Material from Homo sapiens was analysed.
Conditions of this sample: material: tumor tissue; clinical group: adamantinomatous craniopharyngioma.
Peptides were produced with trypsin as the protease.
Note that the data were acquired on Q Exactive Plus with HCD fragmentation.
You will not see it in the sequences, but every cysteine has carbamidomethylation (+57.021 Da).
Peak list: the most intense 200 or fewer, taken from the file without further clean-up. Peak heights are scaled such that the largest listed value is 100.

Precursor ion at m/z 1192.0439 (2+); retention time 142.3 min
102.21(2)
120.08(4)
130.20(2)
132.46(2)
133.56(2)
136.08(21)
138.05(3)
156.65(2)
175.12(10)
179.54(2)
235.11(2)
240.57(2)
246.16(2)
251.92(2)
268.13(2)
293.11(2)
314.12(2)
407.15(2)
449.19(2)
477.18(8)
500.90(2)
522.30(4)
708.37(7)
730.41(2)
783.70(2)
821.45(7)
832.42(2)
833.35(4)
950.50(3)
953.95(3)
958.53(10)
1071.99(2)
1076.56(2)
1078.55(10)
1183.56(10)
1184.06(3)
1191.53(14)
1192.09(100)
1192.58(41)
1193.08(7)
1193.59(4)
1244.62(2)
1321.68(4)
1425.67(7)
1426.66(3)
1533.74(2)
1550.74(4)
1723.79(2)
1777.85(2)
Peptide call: (pyro)-QMAYENLNDKDQELGEYLAR (almost certain)
Monoisotopic mass: 2382.0798 Da
Error: -2.7 ppm
Protein: Secretogranin-2 (SCG2, P13521)
Measured neutral mass: 2382.073 Da
Order not fixed by the main ion series: Q1-A3, E5-N6, N8-D9, K10-D11, G15-E16, Y17-L18
Assignments: [(136.08, "immonium Y"), (175.12, "y1"), (1078.55, "y9"), (477.18, "b4"), (821.45, "y7"), (708.37, "y6"), (833.35, "b7"), (1550.74, "y13"), (1321.68, "y11"), (522.30, "y4"), (950.50, "y8"), (235.11, "internal AY"), (832.42, "y14 2+"), (314.12, "b3"), (246.16, "y2"), (293.11, "internal YE")]